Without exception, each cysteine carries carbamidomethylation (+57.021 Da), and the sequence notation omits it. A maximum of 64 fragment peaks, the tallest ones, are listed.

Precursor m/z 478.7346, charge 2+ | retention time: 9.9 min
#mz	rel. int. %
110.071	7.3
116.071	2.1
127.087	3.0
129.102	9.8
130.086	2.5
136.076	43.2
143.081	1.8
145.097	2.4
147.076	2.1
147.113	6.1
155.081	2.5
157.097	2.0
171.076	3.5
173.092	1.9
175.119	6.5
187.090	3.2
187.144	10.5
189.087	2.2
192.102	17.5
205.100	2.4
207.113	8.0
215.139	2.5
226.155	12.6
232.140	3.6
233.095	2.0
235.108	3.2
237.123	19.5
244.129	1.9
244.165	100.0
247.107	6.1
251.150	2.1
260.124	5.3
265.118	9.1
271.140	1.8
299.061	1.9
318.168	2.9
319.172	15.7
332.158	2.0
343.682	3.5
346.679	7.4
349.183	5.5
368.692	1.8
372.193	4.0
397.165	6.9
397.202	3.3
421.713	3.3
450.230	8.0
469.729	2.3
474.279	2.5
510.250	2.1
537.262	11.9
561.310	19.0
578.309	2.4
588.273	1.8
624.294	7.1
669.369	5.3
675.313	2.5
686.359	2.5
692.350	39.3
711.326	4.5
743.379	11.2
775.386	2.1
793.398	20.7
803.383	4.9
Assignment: YTMK[GG]SGR (confidence 99%)
Calculated mass: 955.4545 Da; Precursor mass error: +0.1 ppm; Backbone bonds with an ion: 6 of 6; Taxon: Phaffia rhodozyma; Precursor neutral mass: 955.455 Da
Marked peaks: {"Imm-Y": 136.076, "y(5)": 692.350, "y(6)": 793.398, "a(2)": 237.123, "y(4)": 561.310, "y(3)": 319.172, "b(2)": 265.118, "y(5)²⁺": 346.679, "y(1)": 175.119, "b(2)-H2O": 247.107, "y(2)": 232.140, "y(6)²⁺": 397.202, "p-H2O²⁺": 469.729, "y(6)-H2O": 775.386}
Looks chimeric with: MQHISQSSSTSSR, 3+, precursor 479.23. Ions: y(3) 349.183, b(3) 397.165, y(4) 450.230, b(4) 510.250, y(5) 537.262, y(6) 624.294, y(7) 711.326

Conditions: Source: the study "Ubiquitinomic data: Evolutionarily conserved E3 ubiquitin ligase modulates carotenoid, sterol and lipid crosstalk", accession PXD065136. The sample was obtained from Phaffia rhodozyma. The study asks how the E3 ubiquitin ligase PTR1 regulates carotenoid, sterol and lipid metabolism in the astaxanthin-producing yeast Xanthophyllomyces dendrorhous. Ubiquitinated peptides from wild-type strain CBS 6938 cells were compared with those from a PTR1-disrupted mutant. Conditions of this sample: strain: CBS 6938; material: cells; time: 12 h culture; extract: K-ε-GG ubiquitin remnant peptide enrichment. Peptides were generated by digestion with trypsin. Instrument and fragmentation method: Q Exactive HF-X, HCD.